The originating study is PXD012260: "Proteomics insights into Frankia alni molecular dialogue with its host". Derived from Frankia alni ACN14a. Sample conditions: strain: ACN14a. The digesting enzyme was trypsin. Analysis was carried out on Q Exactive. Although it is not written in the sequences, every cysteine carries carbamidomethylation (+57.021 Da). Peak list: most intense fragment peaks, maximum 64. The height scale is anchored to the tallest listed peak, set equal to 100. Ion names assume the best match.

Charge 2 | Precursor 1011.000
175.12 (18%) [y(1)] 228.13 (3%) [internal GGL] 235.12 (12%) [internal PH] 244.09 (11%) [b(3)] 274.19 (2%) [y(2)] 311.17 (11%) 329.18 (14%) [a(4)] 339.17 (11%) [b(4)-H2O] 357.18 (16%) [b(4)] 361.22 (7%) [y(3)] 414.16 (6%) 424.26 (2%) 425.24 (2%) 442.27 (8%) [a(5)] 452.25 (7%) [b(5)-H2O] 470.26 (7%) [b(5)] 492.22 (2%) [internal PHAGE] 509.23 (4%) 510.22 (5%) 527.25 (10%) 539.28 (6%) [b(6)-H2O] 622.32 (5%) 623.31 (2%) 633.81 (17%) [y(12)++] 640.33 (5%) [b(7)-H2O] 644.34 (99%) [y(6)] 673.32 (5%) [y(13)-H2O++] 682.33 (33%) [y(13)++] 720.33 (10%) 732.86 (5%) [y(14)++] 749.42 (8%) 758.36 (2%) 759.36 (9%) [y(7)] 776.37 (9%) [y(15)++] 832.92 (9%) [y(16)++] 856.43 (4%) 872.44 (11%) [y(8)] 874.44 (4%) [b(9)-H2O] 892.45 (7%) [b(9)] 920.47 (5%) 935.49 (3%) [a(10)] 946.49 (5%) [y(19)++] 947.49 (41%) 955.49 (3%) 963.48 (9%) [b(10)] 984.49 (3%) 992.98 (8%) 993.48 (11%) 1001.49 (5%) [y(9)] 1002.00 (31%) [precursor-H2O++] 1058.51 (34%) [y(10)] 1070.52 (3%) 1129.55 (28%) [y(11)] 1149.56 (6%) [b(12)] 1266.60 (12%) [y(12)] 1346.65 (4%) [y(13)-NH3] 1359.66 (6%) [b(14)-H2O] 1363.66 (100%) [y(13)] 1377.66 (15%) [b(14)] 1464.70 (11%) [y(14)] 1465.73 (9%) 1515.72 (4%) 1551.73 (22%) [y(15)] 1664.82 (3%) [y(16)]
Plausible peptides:
1. EGGLLSTPHAGELDGPESVR (high)
Calculated mass: 2019.9861 Da
Cleavages seen: 16 of 19
From protein: Adenosine deaminase (Adenosine aminohydrolase) (FRAAL6786, Q0RAY1)
Precursor neutral mass: 2019.985 Da